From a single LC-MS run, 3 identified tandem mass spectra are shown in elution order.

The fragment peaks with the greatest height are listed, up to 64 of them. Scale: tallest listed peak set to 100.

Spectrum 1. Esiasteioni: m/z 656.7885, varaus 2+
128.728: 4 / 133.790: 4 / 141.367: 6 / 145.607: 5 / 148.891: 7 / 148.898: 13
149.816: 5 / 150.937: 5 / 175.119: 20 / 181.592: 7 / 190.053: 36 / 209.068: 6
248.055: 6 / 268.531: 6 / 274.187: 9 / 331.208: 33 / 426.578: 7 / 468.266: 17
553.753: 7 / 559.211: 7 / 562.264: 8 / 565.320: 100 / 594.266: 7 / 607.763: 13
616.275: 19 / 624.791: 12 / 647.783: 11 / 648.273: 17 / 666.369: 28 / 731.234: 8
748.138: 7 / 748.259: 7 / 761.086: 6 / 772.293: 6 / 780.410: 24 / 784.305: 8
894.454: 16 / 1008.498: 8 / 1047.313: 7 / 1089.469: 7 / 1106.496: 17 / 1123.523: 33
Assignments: 175.12 [y1+], 190.05 [b1+], 274.19 [y2+], 331.21 [y3+], 468.27 [y4+], 553.75 [y10-NH3++], 562.26 [y10++], 565.32 [y5+], 624.79 [precursor-CH4SO++], 647.78 [precursor-H2O++], 648.27 [precursor-NH3++], 666.37 [y6+], 731.23 [b6-NH3+], 748.26 [b6+], 780.41 [y7+], 894.45 [y8+], 1008.50 [y9+], 1106.50 [y10-NH3+], 1123.52 [y10+]
Rank 1: [Acetyl]-M[Oxidation]DNNNTPHGVR (confidence 0.99)
Modifications: acetylation on the N-terminus and oxidation on M1 | Chemical formula: C51H81N19O20S | Monoisotopic mass: 1311.5626 Da

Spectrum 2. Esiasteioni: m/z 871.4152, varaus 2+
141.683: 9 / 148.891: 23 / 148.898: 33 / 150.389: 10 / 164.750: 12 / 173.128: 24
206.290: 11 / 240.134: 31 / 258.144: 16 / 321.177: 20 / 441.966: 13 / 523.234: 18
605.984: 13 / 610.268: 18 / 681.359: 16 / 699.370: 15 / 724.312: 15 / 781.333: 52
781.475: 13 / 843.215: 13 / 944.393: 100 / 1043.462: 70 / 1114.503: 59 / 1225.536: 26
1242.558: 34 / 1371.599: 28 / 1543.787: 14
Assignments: 240.13 [b3-H2O+], 258.14 [b3+], 321.18 [y3+], 523.23 [y5+], 610.27 [y6+], 681.36 [b7-H2O+], 699.37 [b7+], 724.31 [y7+], 781.33 [y8+], 944.39 [y9+], 1043.46 [y10+], 1114.50 [y11+], 1225.54 [y12-NH3+], 1242.56 [y12+], 1371.60 [y13+]
Rank 1: VASLEQAVYGNSSDSSK (confidence 0.99)
Modifications: none | Chemical formula: C72H116N20O30 | Monoisotopic mass: 1740.8166 Da

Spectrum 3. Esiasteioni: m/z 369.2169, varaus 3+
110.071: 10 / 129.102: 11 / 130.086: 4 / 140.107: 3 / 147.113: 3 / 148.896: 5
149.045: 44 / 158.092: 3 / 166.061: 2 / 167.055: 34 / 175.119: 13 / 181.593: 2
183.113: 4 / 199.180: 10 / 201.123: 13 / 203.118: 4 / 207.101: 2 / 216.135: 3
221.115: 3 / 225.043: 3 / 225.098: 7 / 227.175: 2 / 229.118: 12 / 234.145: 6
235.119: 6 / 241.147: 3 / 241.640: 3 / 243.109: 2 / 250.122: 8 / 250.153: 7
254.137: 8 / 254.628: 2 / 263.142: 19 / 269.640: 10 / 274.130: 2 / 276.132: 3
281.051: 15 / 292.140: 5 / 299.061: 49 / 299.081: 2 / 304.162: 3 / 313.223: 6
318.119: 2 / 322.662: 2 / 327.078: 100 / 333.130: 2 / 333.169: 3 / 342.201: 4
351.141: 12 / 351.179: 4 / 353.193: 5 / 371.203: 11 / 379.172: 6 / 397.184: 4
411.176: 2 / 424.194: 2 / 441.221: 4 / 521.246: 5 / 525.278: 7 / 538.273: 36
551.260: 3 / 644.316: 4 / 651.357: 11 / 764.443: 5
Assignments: 110.07 [imm. H], 158.09 [y1-NH3+], 175.12 [y1+], 201.12 [a2+], 221.12 [y3++], 229.12 [b2+], 269.64 [y4++], 304.16 [y2+], 342.20 [b3+], 424.19 [y3-NH3+], 441.22 [y3+], 521.25 [y4-NH3+], 538.27 [y4+], 651.36 [y5+], 764.44 [y6+]
Rank 1: LDLIIPHER (confidence 0.98)
Modifications: none | Chemical formula: C50H84N14O14 | Monoisotopic mass: 1104.6291 Da

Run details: Sample details: organism: Acanthamoeba castellanii; extract: acid-extracted histones. Protein digestion was performed with trypsin. Instrument = Orbitrap Fusion Lumos; fragmentation = HCD.